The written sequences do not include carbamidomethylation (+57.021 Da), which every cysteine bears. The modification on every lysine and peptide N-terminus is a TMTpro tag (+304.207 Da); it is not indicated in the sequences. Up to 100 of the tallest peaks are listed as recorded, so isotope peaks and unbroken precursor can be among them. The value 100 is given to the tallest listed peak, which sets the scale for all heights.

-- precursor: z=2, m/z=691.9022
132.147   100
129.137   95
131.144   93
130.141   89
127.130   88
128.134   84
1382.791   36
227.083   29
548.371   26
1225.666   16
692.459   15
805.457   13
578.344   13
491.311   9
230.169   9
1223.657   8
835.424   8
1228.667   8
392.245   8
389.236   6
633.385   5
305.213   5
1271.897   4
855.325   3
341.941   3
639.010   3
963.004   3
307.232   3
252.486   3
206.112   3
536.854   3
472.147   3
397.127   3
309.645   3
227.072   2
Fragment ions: y2 548.37; y4 805.46; b1 392.25; b2 491.31; b3 578.34; b5 835.42; p 1382.79; cleaved tag 305.21; reporter ion 127.13; reporter ion 128.13; reporter ion 129.14; reporter ion 130.14; reporter ion 131.14; reporter ion 132.15
Assignment: SVSPCPK
Certainty: 0.85
Molecular formula: C48[13C]14H105N11[15N]4O17S
Monoisotopic mass: 1381.7885 Da
Intensity explained: 83%
Cleavages seen: 4 of 6
Protein match: Serine/arginine repetitive matrix 2 (Srrm2, A0A8I6A2Y2)
Organism: Rattus norvegicus
Order not shown by the fragments: P4-C5, P6-K7

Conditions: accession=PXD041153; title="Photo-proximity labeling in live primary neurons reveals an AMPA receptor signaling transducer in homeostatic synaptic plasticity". The sample material stems from Rattus norvegicus. Sample conditions: material: primary neurons. Enzymatic digestion was performed using trypsin. Measured on Orbitrap Exploris 480. Note that fragments of known charge are reported as if singly charged.